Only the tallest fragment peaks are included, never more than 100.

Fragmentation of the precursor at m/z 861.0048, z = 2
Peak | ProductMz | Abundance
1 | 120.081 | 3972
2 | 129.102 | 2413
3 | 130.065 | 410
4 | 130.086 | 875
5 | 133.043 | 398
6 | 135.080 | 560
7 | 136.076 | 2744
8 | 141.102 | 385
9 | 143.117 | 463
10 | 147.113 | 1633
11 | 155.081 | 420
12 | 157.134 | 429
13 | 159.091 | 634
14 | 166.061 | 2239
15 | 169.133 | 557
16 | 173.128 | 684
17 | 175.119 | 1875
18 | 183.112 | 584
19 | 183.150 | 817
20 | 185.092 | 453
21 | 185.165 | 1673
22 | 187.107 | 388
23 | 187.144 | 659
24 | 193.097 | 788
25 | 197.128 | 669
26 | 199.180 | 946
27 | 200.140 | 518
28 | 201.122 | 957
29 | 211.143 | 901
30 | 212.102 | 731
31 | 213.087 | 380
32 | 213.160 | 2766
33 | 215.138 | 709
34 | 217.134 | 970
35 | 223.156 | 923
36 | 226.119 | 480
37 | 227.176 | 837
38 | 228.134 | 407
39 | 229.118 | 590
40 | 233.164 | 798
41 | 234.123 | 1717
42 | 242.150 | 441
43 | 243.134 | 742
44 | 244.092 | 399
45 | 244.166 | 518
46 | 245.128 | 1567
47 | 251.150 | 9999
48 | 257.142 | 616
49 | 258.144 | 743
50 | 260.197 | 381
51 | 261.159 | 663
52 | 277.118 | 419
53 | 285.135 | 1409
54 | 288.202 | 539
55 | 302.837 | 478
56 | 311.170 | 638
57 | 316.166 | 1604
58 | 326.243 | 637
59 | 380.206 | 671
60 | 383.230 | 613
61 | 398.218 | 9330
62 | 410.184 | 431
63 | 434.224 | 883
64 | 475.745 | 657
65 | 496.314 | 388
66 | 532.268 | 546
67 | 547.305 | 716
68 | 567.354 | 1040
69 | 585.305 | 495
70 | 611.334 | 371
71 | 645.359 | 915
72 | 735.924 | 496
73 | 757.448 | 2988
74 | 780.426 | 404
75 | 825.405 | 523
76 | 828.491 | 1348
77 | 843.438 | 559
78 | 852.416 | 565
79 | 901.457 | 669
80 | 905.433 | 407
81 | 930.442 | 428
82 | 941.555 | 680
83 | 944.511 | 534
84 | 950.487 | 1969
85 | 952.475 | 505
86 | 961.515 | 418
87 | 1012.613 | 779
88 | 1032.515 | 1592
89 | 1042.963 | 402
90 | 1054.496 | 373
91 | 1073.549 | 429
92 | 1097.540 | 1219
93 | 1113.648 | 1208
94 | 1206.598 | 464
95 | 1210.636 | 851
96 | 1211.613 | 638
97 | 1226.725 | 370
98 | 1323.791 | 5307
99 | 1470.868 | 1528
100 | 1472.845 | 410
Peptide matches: {"IHFPITALAPIISAEK": "99%"}
Modified residues: none; Formula: C82H133N19O21; Precursor error: +1.6 ppm; Explained intensity: 56%; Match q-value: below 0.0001; Protein match: Tubulin alpha chain-like 3 (Tubal3, Q3UX10); Protein positions: 272-287; Taxon: Mus musculus
Annotated peaks: 251.150 -> b2, 398.218 -> b3, 1323.791 -> y13, 120.081 -> immonium F, 757.448 -> y7, 129.102 -> y1-H2O, 147.113 -> y1, 245.128 -> internal FP, 1470.868 -> y14, 285.135 -> internal HF, 828.491 -> y8, 1113.648 -> y11, 567.354 -> internal PITALA, 217.134 -> internal FP-CO, 201.122 -> internal IS, 199.180 -> internal II-CO, 223.156 -> a2, 211.143 -> internal PI, 434.224 -> y4, 130.086 -> y1-NH3, 227.176 -> internal II, 183.150 -> internal PI-CO, 1012.613 -> y10, 258.144 -> y2-H2O, 547.305 -> y5, 215.138 -> internal IT, 173.128 -> internal IS-CO, 941.555 -> y9, 380.206 -> b3-H2O, 197.128 -> internal IT-H2O, 187.144 -> internal IT-CO, 383.230 -> internal PITA, 183.112 -> internal IS-H2O, 735.924 -> y14 2+, 780.426 -> b7, 496.314 -> internal PITAL, 1226.725 -> y12

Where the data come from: The sample derives from Mus musculus. Proteolysis was carried out with trypsin. The peptide ions were fragmented by HCD.